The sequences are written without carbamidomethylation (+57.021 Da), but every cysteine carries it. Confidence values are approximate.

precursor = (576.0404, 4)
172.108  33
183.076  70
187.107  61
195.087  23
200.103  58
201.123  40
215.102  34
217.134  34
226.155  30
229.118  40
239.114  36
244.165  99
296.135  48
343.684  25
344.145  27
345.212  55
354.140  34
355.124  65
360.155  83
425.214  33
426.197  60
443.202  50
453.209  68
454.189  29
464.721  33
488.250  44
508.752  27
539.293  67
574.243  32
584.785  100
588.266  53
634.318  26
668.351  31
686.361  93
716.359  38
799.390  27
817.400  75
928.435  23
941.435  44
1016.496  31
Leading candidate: QADGVKPFDLDVAQMFGHTPK
Probability correct: 90%
Alternatives: none found
Backbone bonds with an ion: 7 of 20
Neutral mass: 2300.132 Da
Order taken from the database: Q1-A2, D3-V12, A13-Q14, G17-H18, P20-K21
Peak identities:
172.108: a2
183.076: b2-NH3
187.107: int. DV-CO
195.087: int. GH
200.103: b2
201.123: int. DL-CO
215.102: int. DV
226.155: y2-H2O
229.118: int. DL
239.114: int. HT
244.165: y2
296.135: int. GHT
343.684: y6(2+)
344.145: int. DLD
345.212: y3
354.140: b4-H2O
355.124: b4-NH3
360.155: int. PFD
443.202: int. FGHT
453.209: b5-H2O
454.189: b5-NH3
464.721: y8-NH3(2+)
488.250: int. KPFD
508.752: y9(2+)
539.293: y5
584.785: b11-H2O(2+)
588.266: int. PFDLD
634.318: b12-H2O(2+)
668.351: y6-H2O
686.361: y6
799.390: y7-H2O
817.400: y7
928.435: y8-NH3
941.435: b9-NH3
1016.496: y9

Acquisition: The enzyme used for digestion was trypsin. Instrument = Q Exactive; fragmentation = HCD.